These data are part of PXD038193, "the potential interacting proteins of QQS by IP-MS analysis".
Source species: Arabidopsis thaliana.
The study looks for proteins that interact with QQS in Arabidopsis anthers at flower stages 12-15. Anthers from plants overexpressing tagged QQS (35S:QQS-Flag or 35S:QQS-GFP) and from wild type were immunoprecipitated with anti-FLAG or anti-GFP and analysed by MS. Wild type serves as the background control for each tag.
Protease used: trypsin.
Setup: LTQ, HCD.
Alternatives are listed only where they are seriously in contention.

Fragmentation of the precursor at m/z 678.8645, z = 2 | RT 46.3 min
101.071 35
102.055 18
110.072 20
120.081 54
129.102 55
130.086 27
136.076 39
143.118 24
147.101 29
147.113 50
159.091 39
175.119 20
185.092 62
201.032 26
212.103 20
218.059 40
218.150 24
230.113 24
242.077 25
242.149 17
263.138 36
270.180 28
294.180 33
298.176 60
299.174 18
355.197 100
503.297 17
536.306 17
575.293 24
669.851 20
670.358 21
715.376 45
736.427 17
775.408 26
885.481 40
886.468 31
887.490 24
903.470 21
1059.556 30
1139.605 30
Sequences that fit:
1. QTEIGLPDWVAK: 99%
PTMs: none
Molecular formula: C62H97N15O19
Mass error: +4.4 ppm
Backbone bonds with an ion: 6 of 11
Neutral mass: 1355.714 Da
Fragment matches:
101.071: a1
102.055: imm. E
129.102: y1-18
130.086: y1-17
147.113: y1
159.091: imm. W
212.103: b2-18
218.150: y2
230.113: b2
503.297: y4
669.851: parent-18^2
670.358: parent-18^2+i
715.376: y6
885.481: y8